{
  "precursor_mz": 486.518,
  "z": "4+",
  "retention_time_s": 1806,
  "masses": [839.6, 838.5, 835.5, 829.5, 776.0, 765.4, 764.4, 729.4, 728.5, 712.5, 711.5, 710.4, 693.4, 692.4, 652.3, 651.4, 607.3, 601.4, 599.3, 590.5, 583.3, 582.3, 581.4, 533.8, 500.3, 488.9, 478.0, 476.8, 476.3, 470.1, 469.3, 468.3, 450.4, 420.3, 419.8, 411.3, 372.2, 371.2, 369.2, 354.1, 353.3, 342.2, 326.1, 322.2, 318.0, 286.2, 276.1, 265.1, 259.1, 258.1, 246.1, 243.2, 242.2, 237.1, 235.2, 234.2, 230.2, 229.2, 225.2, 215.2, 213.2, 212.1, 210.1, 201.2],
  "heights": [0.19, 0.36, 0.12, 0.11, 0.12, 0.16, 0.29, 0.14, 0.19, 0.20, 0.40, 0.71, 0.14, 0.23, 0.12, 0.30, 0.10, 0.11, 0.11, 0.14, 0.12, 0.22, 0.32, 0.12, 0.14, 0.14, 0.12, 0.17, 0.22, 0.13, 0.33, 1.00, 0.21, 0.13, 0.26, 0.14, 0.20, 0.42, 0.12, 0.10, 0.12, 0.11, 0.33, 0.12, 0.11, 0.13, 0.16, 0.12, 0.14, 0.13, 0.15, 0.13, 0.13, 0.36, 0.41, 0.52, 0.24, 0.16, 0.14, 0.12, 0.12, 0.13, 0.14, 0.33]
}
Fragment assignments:
ion	m/z
y2+ +SK	234.2
y3+ +H	371.2
y4+ +P	468.3
y5+ +L	581.4
y6+ +E	710.4
y7+ +K	838.5
y8++ +I	476.3
y9++ +D	533.8
y10++ +L	590.5
y13++ +EEL	776.0
b2+ +YT	265.1
b5+ +KEE	651.4
b5++	326.1
b6+ +L	764.4
y3-H2O+	353.3
y6-H2O+	692.4
a2+	237.1
y4+ 13C	469.3
b5+ 13C	652.3
b6+ 13C	765.4
y7+ 13C	839.6
Putative peptide: YTKEELLDIKELPHSK
ID confidence: secure, 99%
Elemental formula: C88H143N21O28
Bond coverage: 12 of 15
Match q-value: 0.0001
From protein: Eukaryotic translation initiation factor 4E transporter (EIF4ENIF1, Q9NRA8)
Organism: Homo sapiens
Order not shown by the fragments: Y1-T2, S15-K16

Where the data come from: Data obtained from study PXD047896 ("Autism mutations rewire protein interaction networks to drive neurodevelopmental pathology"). In terms of species, the sample is from Homo sapiens. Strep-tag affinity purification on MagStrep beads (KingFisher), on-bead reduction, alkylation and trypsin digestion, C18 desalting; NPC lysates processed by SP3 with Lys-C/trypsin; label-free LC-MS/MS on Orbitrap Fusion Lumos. Sample conditions: method: Orbitrap Fusion Lumos, label-free. Protein cleavage by trypsin. The fragmentation method was HCD. Expect fragment mass errors of up to 0.5 m/z.